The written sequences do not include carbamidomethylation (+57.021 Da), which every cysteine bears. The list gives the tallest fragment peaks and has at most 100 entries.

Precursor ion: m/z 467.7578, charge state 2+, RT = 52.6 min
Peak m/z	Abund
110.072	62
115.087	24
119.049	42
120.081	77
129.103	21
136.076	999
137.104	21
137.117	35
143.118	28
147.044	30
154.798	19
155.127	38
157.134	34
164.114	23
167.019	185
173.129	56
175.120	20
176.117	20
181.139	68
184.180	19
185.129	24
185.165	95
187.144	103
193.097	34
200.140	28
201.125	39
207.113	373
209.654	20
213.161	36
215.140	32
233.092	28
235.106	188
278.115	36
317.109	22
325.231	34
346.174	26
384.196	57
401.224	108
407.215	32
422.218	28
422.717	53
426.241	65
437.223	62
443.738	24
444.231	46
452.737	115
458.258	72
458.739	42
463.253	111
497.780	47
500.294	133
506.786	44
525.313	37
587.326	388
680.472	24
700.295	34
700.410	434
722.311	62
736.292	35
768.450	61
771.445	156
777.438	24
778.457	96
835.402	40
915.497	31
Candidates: {"YALSVGYR(+6)": "99%"}
Calculated monoisotopic mass: 933.5015 Da | Precursor error: -0.5 ppm | Source protein: Aldo-keto reductase family 1 member A1 (AKR1A1, P14550) | Protein positions: 35-42 | Species: Homo sapiens | Neutral mass: 933.501 Da
Ions assigned: 136.076 [immonium Y]; 157.134 [internal-AL-CO]; 164.114 [y1-NH3]; 173.129 [internal-LS-CO]; 181.139 [y1]; 185.129 [internal-AL]; 201.125 [internal-LS]; 207.113 [a2]; 235.106 [b2]; 384.196 [y3-NH3]; 401.224 [y3]; 500.294 [y4]; 587.326 [y5]; 700.410 [y6]; 771.445 [y7]

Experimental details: Species: Homo sapiens. Sample details: strain: MKN-45; material: cells; health: stomach cancer; fraction: fraction 7. Digestion: trypsin. Instrument = Q Exactive; fragmentation = HCD.